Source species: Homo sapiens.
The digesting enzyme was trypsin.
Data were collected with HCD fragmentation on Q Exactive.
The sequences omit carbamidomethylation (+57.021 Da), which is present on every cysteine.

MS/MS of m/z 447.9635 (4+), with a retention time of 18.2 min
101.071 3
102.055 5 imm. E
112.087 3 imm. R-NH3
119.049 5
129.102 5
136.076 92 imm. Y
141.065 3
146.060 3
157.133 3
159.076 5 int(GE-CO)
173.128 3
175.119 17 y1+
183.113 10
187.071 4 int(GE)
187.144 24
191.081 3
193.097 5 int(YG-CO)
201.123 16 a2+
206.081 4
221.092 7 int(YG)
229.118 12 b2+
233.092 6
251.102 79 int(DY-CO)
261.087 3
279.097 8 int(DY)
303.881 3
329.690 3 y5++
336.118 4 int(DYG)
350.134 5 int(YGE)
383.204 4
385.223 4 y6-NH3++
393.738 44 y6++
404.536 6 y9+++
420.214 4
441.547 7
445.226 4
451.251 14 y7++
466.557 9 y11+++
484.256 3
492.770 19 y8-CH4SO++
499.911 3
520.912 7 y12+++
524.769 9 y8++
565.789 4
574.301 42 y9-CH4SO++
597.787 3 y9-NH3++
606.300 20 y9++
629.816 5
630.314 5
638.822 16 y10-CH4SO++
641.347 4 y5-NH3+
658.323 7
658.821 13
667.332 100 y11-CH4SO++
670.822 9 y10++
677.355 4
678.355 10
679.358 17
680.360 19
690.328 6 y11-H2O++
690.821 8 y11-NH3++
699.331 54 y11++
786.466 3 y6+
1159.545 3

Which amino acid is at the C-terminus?
It is arginine (R).

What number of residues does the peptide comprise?
14 amino acid residues.

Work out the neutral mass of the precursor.
1787.825 Da, from (m/z − 1.00728) × 4.

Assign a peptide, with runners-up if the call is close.
IDYGEYM(ox)DKNNVRR
Probability correct: 0.99
Next best: none in contention

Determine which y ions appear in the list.
y1, y5, y6, y7, y8, y9, y10, y11 and y12.

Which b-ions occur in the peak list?
b2.